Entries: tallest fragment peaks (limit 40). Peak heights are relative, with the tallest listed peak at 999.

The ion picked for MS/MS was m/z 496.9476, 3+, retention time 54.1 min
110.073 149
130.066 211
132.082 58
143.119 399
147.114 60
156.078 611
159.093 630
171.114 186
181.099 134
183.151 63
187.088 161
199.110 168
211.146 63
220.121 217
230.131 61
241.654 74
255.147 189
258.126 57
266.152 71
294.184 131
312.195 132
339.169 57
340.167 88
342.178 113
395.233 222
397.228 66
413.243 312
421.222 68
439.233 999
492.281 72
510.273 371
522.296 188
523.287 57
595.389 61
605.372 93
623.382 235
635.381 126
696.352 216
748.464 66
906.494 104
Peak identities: y1 (156.078); y2 (255.147); y3 (342.178); y4 (439.233); y4²⁺ (220.121); y5 (510.273); y6 (696.352); y8 (906.494); b2 (171.114); y4-H2O (421.222); a2 (143.119); internal-PT-H2O (181.099); internal-LP-CO (183.151); internal-PT (199.110); internal-LP (211.146); internal-WA-CO (230.131); internal-WA (258.126); internal-LPT-H2O (294.184); internal-LPT (312.195); internal-PLW (397.228); internal-PTIT (413.243); internal-PTITPL (623.382); imm H (110.073); imm W (159.093)
Interpretation: GLPTITPLWAPSVH 0.99
PTMs: none
Molecular formula: C71H109N17O18
Calculated mass: 1487.8136 Da
Precursor error: +4.9 ppm
Explained intensity: 77%
Bond coverage: 8 of 13

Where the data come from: Sample: Homo sapiens. MS/MS fragmentation: HCD.